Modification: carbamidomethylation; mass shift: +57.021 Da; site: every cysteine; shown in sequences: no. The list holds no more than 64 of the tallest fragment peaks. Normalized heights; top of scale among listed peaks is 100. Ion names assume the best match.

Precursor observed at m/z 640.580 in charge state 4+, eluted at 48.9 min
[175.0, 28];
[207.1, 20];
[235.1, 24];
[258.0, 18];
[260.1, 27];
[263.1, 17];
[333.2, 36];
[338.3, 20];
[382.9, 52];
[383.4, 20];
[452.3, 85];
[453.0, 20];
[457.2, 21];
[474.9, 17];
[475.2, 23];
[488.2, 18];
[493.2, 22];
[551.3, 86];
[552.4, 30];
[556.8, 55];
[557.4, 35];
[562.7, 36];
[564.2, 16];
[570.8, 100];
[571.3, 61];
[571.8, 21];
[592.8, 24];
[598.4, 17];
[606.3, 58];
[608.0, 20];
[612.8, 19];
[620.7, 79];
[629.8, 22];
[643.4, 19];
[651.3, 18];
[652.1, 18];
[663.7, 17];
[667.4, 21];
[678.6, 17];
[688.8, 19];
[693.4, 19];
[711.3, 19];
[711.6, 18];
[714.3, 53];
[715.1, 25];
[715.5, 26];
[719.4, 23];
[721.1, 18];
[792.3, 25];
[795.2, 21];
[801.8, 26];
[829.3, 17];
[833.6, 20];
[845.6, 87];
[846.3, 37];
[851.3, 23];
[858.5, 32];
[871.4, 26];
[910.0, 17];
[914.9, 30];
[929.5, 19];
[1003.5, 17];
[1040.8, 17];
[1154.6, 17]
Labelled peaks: 175.0 (y(1) +R), 338.3 (y(2) +Y), 452.3 (y(3) +N), 551.3 (y(4) +V), 714.3 (y(5) +Y), 858.5 (y(7) +GS), 598.4 (b(5)), 1003.5 (b(8) +ELY), 570.8 (b(9)²⁺ +H), 620.7 (b(10)²⁺ +V), 711.6 (b(12)-H2O²⁺), 552.4 (y(4)+i), 715.1 (y(5)+i)
Peptide call: KALERELYHVISFDGSYVNYR (very high)
Chemical formula: C117H175N31O34
Theoretical neutral mass: 2558.2918 Da
Matched intensity: 31%
Bonds covered: 10 of 20
Protein: DNA-directed RNA polymerase II subunit RPB1 (POLR2A, P24928)
Species: Homo sapiens
Measured neutral mass: 2558.291 Da

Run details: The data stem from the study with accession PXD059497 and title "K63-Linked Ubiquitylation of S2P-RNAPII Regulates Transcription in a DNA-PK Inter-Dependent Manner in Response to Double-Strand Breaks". The sample derives from Homo sapiens. Conditions of this sample: strain: U2OS; material: cell lysate immunoprecipitate; treatment: neocarzinostatin; time: 30 min; antibody: S2P-RNAPII; extract: immunoprecipitation, on-bead digestion. Protease: trypsin. Data were collected with HCD fragmentation on Orbitrap Fusion Lumos. Expect fragment mass errors of up to 0.5 m/z.